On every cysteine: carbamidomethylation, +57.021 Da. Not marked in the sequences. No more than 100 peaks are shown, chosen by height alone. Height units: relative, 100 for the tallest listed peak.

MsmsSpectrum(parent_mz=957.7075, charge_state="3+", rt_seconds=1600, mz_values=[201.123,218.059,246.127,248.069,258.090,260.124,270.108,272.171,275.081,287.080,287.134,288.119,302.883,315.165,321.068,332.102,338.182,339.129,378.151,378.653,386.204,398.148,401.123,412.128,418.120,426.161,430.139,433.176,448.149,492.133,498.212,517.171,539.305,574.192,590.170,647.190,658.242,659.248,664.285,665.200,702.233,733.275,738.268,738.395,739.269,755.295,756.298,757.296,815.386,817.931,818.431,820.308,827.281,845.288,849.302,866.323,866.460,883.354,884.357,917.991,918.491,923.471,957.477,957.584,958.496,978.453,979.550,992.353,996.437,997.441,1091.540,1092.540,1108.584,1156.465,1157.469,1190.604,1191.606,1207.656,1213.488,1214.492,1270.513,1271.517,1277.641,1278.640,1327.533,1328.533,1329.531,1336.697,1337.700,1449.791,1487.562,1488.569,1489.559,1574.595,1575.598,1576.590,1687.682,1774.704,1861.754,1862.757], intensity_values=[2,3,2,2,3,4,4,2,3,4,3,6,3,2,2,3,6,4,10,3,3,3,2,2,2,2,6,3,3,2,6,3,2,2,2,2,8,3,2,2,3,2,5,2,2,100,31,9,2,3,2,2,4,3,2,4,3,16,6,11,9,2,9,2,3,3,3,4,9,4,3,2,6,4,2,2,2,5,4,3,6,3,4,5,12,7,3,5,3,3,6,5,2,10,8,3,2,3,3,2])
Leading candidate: (ac)-TGSCCGPTFSSLSCGGGCLQPCCYR, high
PTMs: acetylation on the N-terminus; Calculated monoisotopic mass: 2870.1009 Da; Precursor error: -0.1 ppm; Explained intensity: 70%; Cleavages seen: 18 of 24; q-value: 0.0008
Fragment annotation: int(SL) = 201.12, int(CG) = 218.06, int(SC) = 248.07, int(PC) = 258.09, a3 = 260.12, b3-H2O = 270.11, int(CGG) = 275.08, b3 = 288.12, int(CC) = 321.07, int(CGGG) = 332.10, y2 = 338.18, y5 2+ = 378.15, y5 2+ M+1 = 378.65, int(PCC) = 418.12, b4-H2O = 430.14, b4 = 448.15, y3 = 498.21, b5-H2O = 590.17, b6-H2O = 647.19, y4 = 658.24, y4 M+1 = 659.25, b6 = 665.20, y5-NH3 = 738.27, y5-NH3 M+1 = 739.27, y5 = 755.30, y5 M+1 = 756.30, y5 M+2 = 757.30, b8-H2O = 845.29, y6-NH3 = 866.32, y6 = 883.35, y6 M+1 = 884.36, b9-H2O = 992.35, y7 = 996.44, y7 M+1 = 997.44, y8 = 1156.47, y8 M+1 = 1157.47, y9 = 1213.49, y9 M+1 = 1214.49, y10 = 1270.51, y10 M+1 = 1271.52, y11 = 1327.53, y11 M+1 = 1328.53, y11 M+2 = 1329.53, y12 = 1487.56, y12 M+1 = 1488.57, y13 = 1574.60, y13 M+1 = 1575.60, y13 M+2 = 1576.59, y14 = 1687.68, y15 = 1774.70, y16 = 1861.75, y16 M+1 = 1862.76

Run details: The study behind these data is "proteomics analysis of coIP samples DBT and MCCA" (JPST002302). The sample material stems from Mus musculus. Protein cleavage by trypsin. MS instrument: Q Exactive | fragmentation: HCD.